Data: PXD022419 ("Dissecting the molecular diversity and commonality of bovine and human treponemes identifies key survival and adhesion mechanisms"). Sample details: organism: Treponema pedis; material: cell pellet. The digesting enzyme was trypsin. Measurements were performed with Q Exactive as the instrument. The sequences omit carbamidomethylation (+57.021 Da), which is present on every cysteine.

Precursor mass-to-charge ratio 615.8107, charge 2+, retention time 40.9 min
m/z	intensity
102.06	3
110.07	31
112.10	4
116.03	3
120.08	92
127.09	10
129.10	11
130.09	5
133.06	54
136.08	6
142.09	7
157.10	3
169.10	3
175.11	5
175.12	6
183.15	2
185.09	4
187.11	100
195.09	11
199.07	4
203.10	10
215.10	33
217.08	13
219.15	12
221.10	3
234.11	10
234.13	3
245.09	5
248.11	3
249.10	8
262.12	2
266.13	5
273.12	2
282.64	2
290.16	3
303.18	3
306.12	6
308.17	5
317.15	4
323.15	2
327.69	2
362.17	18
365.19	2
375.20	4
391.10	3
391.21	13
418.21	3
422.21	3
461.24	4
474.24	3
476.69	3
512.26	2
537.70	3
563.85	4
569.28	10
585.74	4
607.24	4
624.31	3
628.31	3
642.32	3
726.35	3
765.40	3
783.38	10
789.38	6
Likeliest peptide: DVFVQHGLTTN (99%)
Chemical formula: C54H83N15O18; Calculated monoisotopic mass: 1229.6041 Da; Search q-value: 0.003; Protein: Serine/threonine protein kinase (HMPREF9195_01334, A0AA87NMB4); Location: 204-214; Measured neutral mass: 1229.607 Da; Cleavage: one end was not made by the enzyme
Labelled peaks: a2 = 187.11, F immonium = 120.08, y1 = 133.06, b2 = 215.10, H immonium = 110.07, b3 = 362.17, y2-NH3 = 217.08, int HG = 195.09, int TT = 203.10, b7 = 783.38, y2 = 234.11, int QH = 266.13, int HGL = 308.17, int TT-CO = 175.11, int TT-H2O = 185.09, b4 = 461.24, int FVQ = 375.20, y3-H2O = 317.15, b6 = 726.35, y6-H2O = 624.31, int VQHG = 422.21, y6 = 642.32, y1-NH3 = 116.03, int FVQH = 512.26, int VQH = 365.19, int QHG = 323.15